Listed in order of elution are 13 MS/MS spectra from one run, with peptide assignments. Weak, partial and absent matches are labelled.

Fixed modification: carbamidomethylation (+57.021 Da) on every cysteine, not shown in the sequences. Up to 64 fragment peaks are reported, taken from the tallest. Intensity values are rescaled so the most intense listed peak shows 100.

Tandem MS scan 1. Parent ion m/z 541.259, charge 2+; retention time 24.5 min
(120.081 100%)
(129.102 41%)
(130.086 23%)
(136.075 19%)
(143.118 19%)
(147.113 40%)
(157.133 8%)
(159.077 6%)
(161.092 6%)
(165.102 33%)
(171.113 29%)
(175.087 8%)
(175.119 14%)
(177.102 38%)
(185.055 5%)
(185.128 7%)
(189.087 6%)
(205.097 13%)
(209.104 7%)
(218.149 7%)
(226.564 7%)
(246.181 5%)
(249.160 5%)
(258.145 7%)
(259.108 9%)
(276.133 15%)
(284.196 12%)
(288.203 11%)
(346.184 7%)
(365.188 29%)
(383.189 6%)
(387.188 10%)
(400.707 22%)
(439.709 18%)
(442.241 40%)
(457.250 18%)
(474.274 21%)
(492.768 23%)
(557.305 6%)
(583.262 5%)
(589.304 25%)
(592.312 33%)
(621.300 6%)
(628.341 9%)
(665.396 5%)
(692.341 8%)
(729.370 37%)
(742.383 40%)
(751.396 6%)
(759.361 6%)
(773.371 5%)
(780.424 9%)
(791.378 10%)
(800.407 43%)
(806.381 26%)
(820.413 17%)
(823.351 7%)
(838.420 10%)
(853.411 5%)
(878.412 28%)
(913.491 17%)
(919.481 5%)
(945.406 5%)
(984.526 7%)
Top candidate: FQNAM[Oxidation]GELR (0.99)
Peaks accounted for: imm(F) 120.081 | y1 175.119 | b2-NH3 259.108 | b2 276.133 | y2 288.203 | y5-CH4SO 557.305 | y5 621.300 | y6-CH4SO 628.341 | y6 692.341 | y7-CH4SO 742.383 | y7 806.381

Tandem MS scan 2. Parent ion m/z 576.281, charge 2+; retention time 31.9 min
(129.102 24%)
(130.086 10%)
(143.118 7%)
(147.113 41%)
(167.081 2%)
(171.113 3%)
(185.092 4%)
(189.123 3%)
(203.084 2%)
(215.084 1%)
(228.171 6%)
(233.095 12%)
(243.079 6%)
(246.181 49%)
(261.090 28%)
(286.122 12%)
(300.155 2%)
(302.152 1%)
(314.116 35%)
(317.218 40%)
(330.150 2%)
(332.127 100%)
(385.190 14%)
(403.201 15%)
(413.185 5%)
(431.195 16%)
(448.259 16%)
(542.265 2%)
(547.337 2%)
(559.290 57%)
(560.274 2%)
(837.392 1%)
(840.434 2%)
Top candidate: SAGVSCQLMAK (0.60)
Peaks accounted for: y1-H2O 129.102 | y1-NH3 130.086 | y1 147.113 | y7 837.392

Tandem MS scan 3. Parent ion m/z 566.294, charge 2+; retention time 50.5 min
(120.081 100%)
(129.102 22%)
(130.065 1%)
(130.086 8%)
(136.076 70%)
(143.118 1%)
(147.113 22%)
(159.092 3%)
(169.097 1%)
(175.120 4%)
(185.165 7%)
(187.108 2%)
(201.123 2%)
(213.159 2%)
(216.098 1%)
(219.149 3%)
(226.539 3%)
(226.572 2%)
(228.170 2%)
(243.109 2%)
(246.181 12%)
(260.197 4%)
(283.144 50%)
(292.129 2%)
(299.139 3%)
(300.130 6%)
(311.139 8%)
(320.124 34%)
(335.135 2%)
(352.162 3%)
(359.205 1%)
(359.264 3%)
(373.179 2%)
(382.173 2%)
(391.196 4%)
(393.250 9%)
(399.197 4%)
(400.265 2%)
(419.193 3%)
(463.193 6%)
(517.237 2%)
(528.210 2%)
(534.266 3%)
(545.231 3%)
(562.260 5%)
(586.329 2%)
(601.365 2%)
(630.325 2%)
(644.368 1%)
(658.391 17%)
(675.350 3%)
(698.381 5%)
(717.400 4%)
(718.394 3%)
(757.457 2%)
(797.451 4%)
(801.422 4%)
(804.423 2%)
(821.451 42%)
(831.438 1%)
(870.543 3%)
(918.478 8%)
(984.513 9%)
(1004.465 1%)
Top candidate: FYYGNQVLK (0.99)
Peaks accounted for: imm(F) 120.081 | y1-H2O 129.102 | y1-NH3 130.086 | imm(Y) 136.076 | y1 147.113 | VL-CO internal 185.165 | VL internal 213.159 | NQ internal 243.109 | y2 260.197 | a2 283.144 | GNQ internal 300.130 | b2 311.139 | YGN internal 335.135 | y3 359.264 | GNQV internal 399.197 | YGNQ internal 463.193 | y5 601.365 | y6 658.391 | y7-NH3 804.423 | y7 821.451 | y8 984.513
Probable second peptide in the scan: ALRLEDVVSQADKPR/3 at m/z 566.32, with y1 175.120 | y3 400.265 | y5 586.329 | b6 698.381 | b7 797.451 | y7 801.422

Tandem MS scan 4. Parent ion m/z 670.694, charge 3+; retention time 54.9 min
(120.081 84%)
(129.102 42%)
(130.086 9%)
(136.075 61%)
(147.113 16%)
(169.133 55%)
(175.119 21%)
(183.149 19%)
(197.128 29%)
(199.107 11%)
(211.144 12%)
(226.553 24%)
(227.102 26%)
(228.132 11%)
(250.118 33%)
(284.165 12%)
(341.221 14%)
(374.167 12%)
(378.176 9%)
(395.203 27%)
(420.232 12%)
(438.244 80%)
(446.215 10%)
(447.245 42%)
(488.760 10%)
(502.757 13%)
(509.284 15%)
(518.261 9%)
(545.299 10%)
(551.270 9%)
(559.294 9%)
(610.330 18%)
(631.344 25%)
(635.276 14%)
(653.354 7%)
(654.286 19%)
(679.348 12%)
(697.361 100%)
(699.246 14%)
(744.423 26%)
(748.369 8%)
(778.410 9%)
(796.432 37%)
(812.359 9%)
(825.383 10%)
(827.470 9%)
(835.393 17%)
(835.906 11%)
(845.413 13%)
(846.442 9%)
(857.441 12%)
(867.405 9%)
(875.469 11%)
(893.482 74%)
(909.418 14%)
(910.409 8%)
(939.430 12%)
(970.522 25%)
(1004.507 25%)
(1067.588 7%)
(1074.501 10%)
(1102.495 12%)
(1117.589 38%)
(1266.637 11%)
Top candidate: IPYKEIPEFPVSTAPGHK (0.99)
Peaks accounted for: imm(F) 120.081 | y1-H2O 129.102 | y1-NH3 130.086 | imm(Y) 136.075 | y1 147.113 | PV-CO internal 169.133 | a2 183.149 | PV internal 197.128 | PE-CO internal 199.107 | b2 211.144 | PE internal 227.102 | y4-H2O 420.232 | y4 438.244 | y9 2+ 447.245 | y5 509.284 | PYKE internal 518.261 | b9 2+ 559.294 | y6 610.330 | b5 631.344 | y7-H2O 679.348 | y7 697.361 | b6 744.423 | y8 796.432 | y9-H2O 875.469 | y9 893.482 | b8 970.522 | b9 1117.589 | y12 1266.637

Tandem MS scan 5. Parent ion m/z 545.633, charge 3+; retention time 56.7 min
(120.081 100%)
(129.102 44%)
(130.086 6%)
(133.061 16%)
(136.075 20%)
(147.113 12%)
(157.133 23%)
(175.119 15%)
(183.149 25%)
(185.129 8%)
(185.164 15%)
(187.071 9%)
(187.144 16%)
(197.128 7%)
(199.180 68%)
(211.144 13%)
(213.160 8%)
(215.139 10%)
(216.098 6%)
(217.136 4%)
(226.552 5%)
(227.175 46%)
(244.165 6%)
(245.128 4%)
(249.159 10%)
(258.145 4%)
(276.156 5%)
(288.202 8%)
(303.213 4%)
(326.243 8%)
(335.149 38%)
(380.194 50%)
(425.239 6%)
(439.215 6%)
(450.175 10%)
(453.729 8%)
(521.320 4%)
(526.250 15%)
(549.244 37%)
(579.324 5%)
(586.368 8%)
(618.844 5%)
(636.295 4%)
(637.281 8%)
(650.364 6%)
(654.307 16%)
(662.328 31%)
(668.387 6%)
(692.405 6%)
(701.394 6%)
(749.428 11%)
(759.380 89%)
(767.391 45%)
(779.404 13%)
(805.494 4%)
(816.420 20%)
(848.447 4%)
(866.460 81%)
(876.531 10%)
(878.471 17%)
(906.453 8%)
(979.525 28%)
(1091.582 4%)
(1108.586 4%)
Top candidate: NTSLKNVVEEFAKR (0.99)
Peaks accounted for: imm(F) 120.081 | y1 175.119 | b2 216.098 | y2 303.213 | y4 521.320 | y5 650.364 | y12-H2O 2+ 701.394 | y6 779.404 | y7 878.471 | y9 1091.582

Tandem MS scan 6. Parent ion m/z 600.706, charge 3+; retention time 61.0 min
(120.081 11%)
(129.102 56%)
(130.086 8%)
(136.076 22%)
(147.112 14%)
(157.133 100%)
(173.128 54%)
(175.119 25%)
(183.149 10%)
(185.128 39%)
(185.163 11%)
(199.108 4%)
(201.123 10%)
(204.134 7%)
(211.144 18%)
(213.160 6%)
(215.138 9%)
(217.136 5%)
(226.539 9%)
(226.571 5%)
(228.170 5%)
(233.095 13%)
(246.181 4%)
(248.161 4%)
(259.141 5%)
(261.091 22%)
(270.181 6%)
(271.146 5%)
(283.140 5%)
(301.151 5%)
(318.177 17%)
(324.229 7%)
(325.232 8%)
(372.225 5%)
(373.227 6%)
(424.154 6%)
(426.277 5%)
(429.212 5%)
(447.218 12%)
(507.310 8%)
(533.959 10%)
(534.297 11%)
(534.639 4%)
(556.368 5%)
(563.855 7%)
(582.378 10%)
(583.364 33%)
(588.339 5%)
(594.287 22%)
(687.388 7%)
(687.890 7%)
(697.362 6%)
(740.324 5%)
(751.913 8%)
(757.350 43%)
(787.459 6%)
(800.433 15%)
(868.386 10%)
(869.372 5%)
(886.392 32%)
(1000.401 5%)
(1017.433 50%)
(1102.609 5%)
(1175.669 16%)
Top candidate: KVGLVKPWVFRPFVK (0.90)
Peaks accounted for: imm(F) 120.081 | y1-H2O 129.102 | y1-NH3 130.086 | y1 147.112 | b2-NH3 211.144 | b2 228.170 | y2 246.181 | y9 2+ 588.339 | y9 1175.669
Probable second peptide in the scan: AIMEYFENGK/2 at m/z 601.28, with b2 185.128 | y2 204.134 | y3 318.177 | y4 447.218 | y5 594.287 | y6 757.350 | y7 886.392 | y8 1017.433

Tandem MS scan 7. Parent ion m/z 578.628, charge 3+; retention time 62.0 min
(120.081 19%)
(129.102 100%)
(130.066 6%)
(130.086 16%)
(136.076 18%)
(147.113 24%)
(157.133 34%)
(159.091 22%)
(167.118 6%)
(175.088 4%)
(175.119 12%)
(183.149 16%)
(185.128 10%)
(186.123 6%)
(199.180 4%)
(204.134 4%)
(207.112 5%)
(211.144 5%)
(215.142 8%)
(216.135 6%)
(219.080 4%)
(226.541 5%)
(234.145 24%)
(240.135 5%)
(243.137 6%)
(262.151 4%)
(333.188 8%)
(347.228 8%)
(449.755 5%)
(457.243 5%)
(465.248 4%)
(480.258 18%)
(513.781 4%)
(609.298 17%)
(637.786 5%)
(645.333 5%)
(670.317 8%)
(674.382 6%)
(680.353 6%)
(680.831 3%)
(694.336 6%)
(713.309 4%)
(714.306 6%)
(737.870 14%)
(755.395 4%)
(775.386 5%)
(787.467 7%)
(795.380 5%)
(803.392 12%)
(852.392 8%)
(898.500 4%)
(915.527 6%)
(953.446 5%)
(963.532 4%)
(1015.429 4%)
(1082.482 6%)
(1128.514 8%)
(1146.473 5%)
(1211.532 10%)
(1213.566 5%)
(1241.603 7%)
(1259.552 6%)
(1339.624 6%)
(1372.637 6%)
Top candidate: KMSFSQMRDYILSK (0.90)
Peaks accounted for: imm(F) 120.081 | y1-H2O 129.102 | y1-NH3 130.086 | imm(Y) 136.076 | y1 147.113 | y2-H2O 216.135 | y2 234.145 | y3 347.228 | b10 2+ 637.786 | y12 2+ 737.870 | y13 2+ 803.392

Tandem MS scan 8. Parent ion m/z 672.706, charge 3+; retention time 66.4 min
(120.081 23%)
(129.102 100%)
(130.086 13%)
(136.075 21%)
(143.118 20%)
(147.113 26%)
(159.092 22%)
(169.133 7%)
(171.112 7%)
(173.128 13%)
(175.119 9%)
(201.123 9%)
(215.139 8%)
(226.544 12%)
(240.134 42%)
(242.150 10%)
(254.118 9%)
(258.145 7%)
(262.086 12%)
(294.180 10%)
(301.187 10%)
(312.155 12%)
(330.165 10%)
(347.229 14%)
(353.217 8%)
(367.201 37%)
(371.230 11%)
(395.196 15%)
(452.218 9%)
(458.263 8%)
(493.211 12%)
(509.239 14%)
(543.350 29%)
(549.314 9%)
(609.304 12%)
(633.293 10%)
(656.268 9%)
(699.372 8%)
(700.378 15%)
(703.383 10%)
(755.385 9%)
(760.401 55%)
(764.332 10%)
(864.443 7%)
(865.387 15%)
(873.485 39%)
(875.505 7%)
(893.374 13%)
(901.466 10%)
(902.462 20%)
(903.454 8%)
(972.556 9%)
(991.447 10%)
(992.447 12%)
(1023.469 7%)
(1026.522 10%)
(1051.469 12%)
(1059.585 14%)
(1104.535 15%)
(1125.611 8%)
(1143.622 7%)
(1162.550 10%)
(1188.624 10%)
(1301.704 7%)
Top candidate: EKISEKLESVLGCPVSIK (0.99)
Peaks accounted for: y1-H2O 129.102 | y1-NH3 130.086 | y1 147.113 | y4-NH3 2+ 215.139 | b2-H2O 240.134 | b2 258.145 | ISE-H2O internal 312.155 | ISE internal 330.165 | y3 347.229 | b3-H2O 353.217 | b3 371.230 | b4 458.263 | y5 543.350 | y6 703.383 | y7 760.401 | y8 873.485 | y9 972.556 | y10 1059.585 | b10-H2O 1125.611 | b10 1143.622 | y11 1188.624 | y12 1301.704

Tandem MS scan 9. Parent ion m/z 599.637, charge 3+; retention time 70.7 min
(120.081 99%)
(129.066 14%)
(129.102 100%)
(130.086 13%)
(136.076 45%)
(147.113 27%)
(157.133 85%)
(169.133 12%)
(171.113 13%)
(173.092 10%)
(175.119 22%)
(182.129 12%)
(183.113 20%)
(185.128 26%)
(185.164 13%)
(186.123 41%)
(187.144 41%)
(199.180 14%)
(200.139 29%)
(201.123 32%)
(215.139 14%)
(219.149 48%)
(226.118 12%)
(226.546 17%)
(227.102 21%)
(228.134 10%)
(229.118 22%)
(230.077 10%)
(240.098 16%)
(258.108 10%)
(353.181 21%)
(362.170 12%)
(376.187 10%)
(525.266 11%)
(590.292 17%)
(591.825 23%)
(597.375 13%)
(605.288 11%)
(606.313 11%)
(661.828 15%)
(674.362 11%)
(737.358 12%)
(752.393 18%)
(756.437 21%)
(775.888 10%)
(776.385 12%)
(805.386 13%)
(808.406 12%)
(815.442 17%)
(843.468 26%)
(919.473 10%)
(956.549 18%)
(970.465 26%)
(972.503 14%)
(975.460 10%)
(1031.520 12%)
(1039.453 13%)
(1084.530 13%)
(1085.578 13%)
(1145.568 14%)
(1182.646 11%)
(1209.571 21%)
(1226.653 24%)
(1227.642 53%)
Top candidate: VFDIIGLTKEEM[Oxidation]EEK (0.90)
Peaks accounted for: imm(F) 120.081 | y1-H2O 129.102 | y1-NH3 130.086 | y1 147.113 | a2 219.149 | b3 362.170 | FDI internal 376.187 | y10 2+ 605.288 | y11 2+ 661.828 | y13 2+ 775.888 | y13 2+ isotope 776.385 | y8-CH4SO 975.460 | y8 1039.453 | y10-CH4SO 1145.568 | y10 1209.571 | b11-H2O 1227.642

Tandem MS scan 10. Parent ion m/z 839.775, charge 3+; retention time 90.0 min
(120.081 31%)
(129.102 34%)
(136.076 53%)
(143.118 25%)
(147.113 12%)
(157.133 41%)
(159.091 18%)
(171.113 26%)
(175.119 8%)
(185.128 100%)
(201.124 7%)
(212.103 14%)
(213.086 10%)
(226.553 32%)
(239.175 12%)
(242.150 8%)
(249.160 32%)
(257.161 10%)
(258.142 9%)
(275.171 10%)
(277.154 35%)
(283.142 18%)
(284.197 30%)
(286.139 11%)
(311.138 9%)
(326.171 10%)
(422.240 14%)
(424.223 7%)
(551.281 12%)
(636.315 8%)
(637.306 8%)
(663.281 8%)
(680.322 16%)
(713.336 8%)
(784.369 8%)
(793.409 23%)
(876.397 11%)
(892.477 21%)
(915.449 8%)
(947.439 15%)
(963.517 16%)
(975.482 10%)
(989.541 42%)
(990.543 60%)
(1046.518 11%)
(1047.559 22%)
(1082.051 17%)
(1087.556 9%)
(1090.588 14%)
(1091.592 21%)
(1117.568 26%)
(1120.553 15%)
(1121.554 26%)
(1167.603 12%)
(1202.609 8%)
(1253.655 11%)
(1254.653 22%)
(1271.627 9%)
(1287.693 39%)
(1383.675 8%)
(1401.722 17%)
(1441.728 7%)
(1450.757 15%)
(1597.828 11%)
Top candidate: IAVAGGVTGGHFYPNLAVLEEFQK (0.99)
Peaks accounted for: imm(F) 120.081 | y1-H2O 129.102 | imm(Y) 136.076 | AV-CO internal 143.118 | y1 147.113 | a2 157.133 | AV internal 171.113 | b2 185.128 | VT internal 201.124 | PN internal 212.103 | AVA internal 242.150 | y2-H2O 257.161 | y2-NH3 258.142 | y2 275.171 | FY-CO internal 283.142 | b3 284.197 | FY internal 311.138 | y3 422.240 | y4 551.281 | y5 680.322 | y6 793.409 | y7 892.477 | y8 963.517 | y17 2+ 975.482 | y20 2+ 1082.051 | y21 2+ 1117.568 | y23 2+ 1202.609 | y11 1287.693 | b15 1441.728 | y12 1450.757 | y13 1597.828
Probable second peptide in the scan: LYFYTPDIVVYQR/2 at m/z 838.94, with y1 175.119 | b2 277.154 | b3 424.223 | y8 989.541 | y9 1090.588 | y10 1253.655

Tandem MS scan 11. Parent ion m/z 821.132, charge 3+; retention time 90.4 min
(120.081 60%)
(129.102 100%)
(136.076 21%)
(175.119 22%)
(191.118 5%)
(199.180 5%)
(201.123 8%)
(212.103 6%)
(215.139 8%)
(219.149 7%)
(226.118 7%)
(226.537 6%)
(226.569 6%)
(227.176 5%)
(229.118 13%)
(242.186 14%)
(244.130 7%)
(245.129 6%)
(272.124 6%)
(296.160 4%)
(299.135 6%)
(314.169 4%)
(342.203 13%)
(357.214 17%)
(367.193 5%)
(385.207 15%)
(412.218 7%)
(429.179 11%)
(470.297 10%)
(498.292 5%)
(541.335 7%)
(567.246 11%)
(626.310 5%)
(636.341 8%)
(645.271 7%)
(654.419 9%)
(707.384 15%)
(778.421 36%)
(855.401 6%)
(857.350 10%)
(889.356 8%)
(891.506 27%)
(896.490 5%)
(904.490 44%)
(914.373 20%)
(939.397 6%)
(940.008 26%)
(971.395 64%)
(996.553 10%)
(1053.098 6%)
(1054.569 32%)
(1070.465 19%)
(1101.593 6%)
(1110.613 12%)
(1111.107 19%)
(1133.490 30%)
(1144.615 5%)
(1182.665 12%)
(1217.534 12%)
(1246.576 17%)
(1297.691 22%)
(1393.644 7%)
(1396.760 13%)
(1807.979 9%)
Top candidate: LKDLLAPNSLVDKYIAAANYLR (0.99)
Peaks accounted for: imm(Y) 136.076 | y1 175.119 | b2 242.186 | PNS internal 299.135 | DLL internal 342.203 | b3 357.214 | PNSL internal 412.218 | b4 470.297 | y5 636.341 | b6 654.419 | y6 707.384 | y7 778.421 | y8 891.506 | y16 2+ 904.490 | y17 2+ 940.008 | y18 2+ 996.553 | y19 2+ 1053.098 | y9 1054.569 | y20-H2O 2+ 1101.593 | y20 2+ 1110.613 | y20 2+ isotope 1111.107 | y10 1182.665 | y11 1297.691 | y12 1396.760 | y16 1807.979

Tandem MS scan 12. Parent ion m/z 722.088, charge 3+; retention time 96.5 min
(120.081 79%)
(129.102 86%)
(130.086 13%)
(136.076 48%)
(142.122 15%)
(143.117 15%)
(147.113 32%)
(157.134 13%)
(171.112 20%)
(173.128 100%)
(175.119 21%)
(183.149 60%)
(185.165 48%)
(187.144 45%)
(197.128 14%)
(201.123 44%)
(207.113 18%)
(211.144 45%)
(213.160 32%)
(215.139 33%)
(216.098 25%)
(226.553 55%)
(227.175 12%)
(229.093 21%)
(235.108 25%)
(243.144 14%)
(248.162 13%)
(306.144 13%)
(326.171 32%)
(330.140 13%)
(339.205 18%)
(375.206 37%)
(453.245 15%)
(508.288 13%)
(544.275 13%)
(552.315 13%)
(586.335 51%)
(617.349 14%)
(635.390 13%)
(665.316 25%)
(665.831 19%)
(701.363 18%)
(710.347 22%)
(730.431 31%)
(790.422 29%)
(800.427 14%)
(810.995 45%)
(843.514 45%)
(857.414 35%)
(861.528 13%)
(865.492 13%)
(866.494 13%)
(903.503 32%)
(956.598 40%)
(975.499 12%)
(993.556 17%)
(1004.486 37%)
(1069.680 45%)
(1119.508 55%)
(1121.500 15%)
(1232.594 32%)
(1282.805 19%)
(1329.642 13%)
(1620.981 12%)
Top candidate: ITNNTPLQNVLILLNKPMK (0.99)
Peaks accounted for: y1-H2O 129.102 | y1-NH3 130.086 | y1 147.113 | a2 187.144 | b2-H2O 197.128 | b2 215.139 | TNN internal 330.140 | PLQ internal 339.205 | y3 375.206 | PLQN internal 453.245 | b5 544.275 | PLQNV internal 552.315 | y5 617.349 | y6 730.431 | y14 2+ 810.995 | y7 843.514 | y15 2+ 861.528 | y8 956.598 | y9 1069.680 | y11 1282.805 | y14 1620.981

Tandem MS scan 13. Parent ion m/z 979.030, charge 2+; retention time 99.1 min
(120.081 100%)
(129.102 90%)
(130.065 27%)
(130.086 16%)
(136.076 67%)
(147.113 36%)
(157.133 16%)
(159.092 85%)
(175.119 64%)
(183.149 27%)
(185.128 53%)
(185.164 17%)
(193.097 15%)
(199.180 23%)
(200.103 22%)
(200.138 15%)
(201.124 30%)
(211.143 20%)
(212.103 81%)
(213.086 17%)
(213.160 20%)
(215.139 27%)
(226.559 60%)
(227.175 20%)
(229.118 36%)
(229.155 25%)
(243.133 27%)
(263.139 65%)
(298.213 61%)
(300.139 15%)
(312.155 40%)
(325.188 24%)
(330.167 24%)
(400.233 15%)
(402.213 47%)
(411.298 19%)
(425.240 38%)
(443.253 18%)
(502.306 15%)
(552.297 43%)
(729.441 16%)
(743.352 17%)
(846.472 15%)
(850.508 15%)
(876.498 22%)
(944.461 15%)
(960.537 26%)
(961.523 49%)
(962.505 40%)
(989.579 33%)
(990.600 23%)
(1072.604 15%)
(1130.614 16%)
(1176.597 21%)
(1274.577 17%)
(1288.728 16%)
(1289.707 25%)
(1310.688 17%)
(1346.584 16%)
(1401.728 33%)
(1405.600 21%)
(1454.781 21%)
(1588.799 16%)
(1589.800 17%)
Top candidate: DITIIPQSAMNALMPTLK (0.45); alternatively DITIIPQSAMNALMPTIK (0.45)
The I/L forms fit the peaks equally well.
Peaks accounted for under the best match: y1-H2O 129.102 | y1-NH3 130.086 | y1 147.113 | a2 201.124 | b2 229.118 | b3-H2O 312.155 | b3 330.167 | b4-H2O 425.240 | b4 443.253 | y13 1401.728

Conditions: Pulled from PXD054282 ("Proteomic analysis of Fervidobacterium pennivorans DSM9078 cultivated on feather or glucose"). The sample was prepared from Fervidobacterium pennivorans DSM 9078. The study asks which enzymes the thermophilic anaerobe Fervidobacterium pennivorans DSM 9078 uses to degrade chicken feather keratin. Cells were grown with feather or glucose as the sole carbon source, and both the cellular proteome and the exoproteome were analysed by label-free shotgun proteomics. Sample details: strain: DSM 9078; genome: CP003260. Proteins were proteolysed with trypsin. Acquisition instrument: Orbitrap Exploris 480.